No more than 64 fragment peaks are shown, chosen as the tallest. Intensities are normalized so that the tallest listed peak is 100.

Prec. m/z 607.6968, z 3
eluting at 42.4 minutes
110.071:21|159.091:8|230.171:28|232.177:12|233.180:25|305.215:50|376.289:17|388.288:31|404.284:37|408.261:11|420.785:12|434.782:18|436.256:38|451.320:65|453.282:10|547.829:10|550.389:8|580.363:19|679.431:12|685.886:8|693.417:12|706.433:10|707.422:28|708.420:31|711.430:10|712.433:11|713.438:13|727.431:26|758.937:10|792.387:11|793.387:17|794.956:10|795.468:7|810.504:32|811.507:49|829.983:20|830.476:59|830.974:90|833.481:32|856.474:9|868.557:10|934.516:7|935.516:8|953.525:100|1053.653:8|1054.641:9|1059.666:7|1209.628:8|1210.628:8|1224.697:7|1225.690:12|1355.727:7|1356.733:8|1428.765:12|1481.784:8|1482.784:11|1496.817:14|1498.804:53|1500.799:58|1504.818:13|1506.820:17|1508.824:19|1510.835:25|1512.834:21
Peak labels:
ion	m/z
y5	953.53
y1	451.32
intact tag	305.22
b1	436.26
y3	727.43
y2	580.36
b2++	434.78
y6++	693.42
a1	408.26
b2	868.56
b4++	547.83
y4	856.47
y5-H2O	935.52
b6++	685.89
b5-NH3	1224.70
Ranked matches: {"(tmtpro)-MK(tmtpro)PEFEK(tmtpro)": "99%"}
Modifications: a TMTpro tag on the N-terminus, a TMTpro tag on K2 and a TMTpro tag on K7; Molecular formula: C65[13C]21H140N12[15N]6O21S; Monoisotopic mass: 1820.0688 Da; Explained intensity: 28%; Backbone bonds with an ion: 6 of 6; Taxon: Homo sapiens; Order taken from the database: none

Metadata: Organism: Homo sapiens. Recorded for this sample: material: cells. enzyme=trypsin. Fragmentation mode: HCD.